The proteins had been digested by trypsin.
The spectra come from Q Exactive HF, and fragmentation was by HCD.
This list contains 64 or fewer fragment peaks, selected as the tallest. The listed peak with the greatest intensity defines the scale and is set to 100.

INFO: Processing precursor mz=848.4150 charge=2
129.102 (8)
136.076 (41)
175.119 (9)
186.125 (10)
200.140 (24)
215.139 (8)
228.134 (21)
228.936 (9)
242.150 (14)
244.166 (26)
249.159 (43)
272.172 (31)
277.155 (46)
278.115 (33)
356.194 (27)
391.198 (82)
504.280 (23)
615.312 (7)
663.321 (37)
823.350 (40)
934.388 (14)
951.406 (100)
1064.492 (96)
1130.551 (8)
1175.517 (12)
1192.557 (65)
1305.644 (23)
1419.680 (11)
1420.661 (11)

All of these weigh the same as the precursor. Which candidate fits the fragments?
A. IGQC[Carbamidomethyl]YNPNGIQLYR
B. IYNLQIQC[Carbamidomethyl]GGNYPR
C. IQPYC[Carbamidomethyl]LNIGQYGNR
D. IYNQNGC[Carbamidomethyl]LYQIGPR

Answer: B
Matched b and y ions: 1 for A, 12 for B, 2 for C and 6 for D.

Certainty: 99%
Peaks accounted for: {"Y immonium": 136.076, "y1": 175.119, "int(NL-28)": 200.140, "int(NL)": 228.134, "int(LQ)": 242.150, "a2": 249.159, "y2": 272.172, "b2": 277.155, "int(YN)": 278.115, "int(NLQ)": 356.194, "b3": 391.198, "b4": 504.280, "b5-17": 615.312, "y6": 663.321, "y7": 823.350, "y8-17": 934.388, "y8": 951.406, "y9": 1064.492, "y10-17": 1175.517, "y10": 1192.557, "y11": 1305.644, "y12": 1419.680}